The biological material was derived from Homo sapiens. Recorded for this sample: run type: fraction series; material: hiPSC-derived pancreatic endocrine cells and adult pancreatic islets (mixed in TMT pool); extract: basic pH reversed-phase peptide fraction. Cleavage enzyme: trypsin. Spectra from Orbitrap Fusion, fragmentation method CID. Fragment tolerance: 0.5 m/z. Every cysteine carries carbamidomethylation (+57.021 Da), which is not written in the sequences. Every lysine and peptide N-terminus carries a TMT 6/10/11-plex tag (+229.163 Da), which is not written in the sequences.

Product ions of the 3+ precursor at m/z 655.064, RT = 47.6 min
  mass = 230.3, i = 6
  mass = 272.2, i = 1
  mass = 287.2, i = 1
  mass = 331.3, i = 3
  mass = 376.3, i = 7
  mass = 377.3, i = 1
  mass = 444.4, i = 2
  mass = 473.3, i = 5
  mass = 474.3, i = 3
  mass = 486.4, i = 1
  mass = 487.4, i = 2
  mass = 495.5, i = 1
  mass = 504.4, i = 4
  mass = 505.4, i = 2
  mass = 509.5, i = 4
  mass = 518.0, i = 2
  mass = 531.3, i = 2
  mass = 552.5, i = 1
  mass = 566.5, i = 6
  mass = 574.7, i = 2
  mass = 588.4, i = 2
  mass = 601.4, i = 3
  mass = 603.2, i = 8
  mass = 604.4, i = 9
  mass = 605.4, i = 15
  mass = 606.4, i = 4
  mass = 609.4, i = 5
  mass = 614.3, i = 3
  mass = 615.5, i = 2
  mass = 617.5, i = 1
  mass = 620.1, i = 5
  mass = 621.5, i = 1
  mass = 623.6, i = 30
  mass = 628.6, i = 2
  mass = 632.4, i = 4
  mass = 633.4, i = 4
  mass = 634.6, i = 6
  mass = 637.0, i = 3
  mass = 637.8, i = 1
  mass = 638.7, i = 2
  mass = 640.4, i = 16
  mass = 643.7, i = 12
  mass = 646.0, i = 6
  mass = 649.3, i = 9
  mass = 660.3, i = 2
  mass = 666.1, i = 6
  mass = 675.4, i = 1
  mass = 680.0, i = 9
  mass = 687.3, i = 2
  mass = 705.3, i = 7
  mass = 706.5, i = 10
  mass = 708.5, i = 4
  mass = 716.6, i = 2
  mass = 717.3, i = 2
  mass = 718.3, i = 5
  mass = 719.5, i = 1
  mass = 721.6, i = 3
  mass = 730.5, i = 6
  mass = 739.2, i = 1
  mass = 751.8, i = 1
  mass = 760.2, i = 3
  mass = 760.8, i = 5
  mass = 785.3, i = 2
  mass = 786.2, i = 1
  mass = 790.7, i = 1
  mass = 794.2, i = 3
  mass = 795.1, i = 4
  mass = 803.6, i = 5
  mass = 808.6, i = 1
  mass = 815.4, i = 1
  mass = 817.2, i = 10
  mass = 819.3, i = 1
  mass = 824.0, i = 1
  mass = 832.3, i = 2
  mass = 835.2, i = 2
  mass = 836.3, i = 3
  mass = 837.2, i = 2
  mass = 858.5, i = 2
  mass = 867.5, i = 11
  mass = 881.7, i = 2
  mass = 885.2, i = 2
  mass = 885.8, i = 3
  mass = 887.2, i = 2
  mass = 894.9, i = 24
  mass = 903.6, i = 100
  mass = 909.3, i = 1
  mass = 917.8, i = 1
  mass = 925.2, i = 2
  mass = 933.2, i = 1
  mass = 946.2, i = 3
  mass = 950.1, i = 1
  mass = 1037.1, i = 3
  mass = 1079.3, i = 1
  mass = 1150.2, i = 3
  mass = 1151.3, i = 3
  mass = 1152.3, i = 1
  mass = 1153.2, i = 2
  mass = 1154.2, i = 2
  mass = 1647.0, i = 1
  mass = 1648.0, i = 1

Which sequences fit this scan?
* TLSEKNNITQK - 99%

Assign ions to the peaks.
  376.3 y1
  504.4 y2
  605.4 y3
  718.3 y4
  832.3 y5
  817.2 y10 2+
  331.3 b1
  444.4 b2
  509.5 b5 2+
  566.5 b6 2+
  623.6 b7 2+
  680.0 b8 2+
  730.5 b9 2+
  643.7 y7-H2O 2+
  721.6 b9-H2O 2+
  632.4 a4
  649.3 precursor-H2O 3+
  377.3 y1 isotope
  606.4 y3 isotope
  719.5 y4 isotope